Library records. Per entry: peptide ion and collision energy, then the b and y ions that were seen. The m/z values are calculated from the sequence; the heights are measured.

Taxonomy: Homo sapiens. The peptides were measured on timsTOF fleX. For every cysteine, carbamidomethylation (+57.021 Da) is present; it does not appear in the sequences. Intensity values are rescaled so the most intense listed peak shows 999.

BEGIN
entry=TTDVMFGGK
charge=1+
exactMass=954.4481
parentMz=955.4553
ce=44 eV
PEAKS
318.130/462 b3
417.198/250 b4
539.265/362 y5
548.238/774 b5
638.333/999 y6
695.307/437 b6
752.328/699 b7
753.360/112 y7
809.350/587 b8
END

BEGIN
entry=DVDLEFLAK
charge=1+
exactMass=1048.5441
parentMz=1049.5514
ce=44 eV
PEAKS
443.214/521 b4
478.302/850 y4
572.256/999 b5
719.325/606 b6
720.429/446 y6
832.409/627 b7
903.446/510 b8
END

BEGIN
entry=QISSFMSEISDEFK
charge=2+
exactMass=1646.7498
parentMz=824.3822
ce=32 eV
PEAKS
416.214/985 b4
538.251/153 y4
625.283/999 y5
694.323/985 b6
738.367/694 y6
781.355/430 b7
867.409/874 y7
954.441/763 y8
1023.482/708 b9
1085.482/666 y9
1406.614/291 y12
END

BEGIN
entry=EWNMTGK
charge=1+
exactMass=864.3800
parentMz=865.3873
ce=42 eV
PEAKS
430.172/627 b3
436.222/953 y4
550.265/256 y5
561.213/651 b4
662.260/999 b5
736.345/558 y6
END

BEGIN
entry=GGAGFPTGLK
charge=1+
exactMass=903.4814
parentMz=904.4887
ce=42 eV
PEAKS
317.218/409 y3
515.319/999 y5
588.278/503 b7
662.387/417 y6
758.383/165 b9
790.446/315 y8
847.467/511 y9
END

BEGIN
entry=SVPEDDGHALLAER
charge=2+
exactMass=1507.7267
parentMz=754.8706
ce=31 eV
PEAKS
375.199/229 y3
488.283/999 y4
672.404/687 y6
809.463/656 y7
1096.538/395 y10
1134.543/239 b11
1322.634/677 y12
END